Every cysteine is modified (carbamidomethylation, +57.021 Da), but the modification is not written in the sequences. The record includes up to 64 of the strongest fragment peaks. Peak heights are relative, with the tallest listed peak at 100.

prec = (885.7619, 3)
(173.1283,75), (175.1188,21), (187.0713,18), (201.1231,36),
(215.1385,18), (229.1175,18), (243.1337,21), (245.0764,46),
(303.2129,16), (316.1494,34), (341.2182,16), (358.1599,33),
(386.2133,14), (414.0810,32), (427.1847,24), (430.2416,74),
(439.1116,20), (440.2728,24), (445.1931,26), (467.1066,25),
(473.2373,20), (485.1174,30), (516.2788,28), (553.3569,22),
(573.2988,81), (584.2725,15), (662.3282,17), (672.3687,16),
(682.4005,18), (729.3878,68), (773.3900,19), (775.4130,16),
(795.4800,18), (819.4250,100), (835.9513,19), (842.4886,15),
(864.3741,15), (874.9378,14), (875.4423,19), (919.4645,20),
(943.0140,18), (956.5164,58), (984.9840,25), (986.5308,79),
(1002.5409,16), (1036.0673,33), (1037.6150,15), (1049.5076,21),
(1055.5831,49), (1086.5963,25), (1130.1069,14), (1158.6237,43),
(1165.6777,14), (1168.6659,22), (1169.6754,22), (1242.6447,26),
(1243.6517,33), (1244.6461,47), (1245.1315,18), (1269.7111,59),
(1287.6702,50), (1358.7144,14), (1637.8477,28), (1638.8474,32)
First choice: SLDELEMAEPCSQQELLEIHRK
How sure: high, 99%
Alternatives: n/a
PTMs: only the fixed ones
Formula: C111H183N31O40S2
Monoisotopic mass: 2654.2680 Da
Mass error: -1.6 ppm
Species: Ruegeria pomeroyi
Measured neutral mass: 2654.264 Da
Order not fixed by the main ion series: S1-L2, A8-E9, P10-Q13, E15-L16, R21-K22
Ion assignments:
| m/z | ion |
|---|---|
| 173.13 | a2 |
| 201.12 | b2 |
| 303.21 | y2 |
| 316.15 | b3 |
| 358.16 | internal LDE |
| 427.18 | b4-H2O |
| 440.27 | y3 |
| 445.19 | b4 |
| 553.36 | y4 |
| 682.40 | y5 |
| 795.48 | y6 |
| 819.43 | y13²⁺ |
| 874.94 | y14-H2O²⁺ |
| 875.44 | y14-H2O²⁺+i |
| 919.46 | y15²⁺ |
| 984.98 | y16²⁺ |
| 1037.62 | y8 |
| 1049.51 | y17²⁺ |
| 1165.68 | y9 |
| 1637.85 | y13 |
| 1638.85 | y13+i |

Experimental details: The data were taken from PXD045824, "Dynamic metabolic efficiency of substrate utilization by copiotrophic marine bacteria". The study covers Alteromonas macleodii and Ruegeria pomeroyi DSS-3. The sample: strain: DSS-3; material: cells; medium: acetate. Protein digestion was performed with trypsin. Data acquired on Orbitrap Fusion.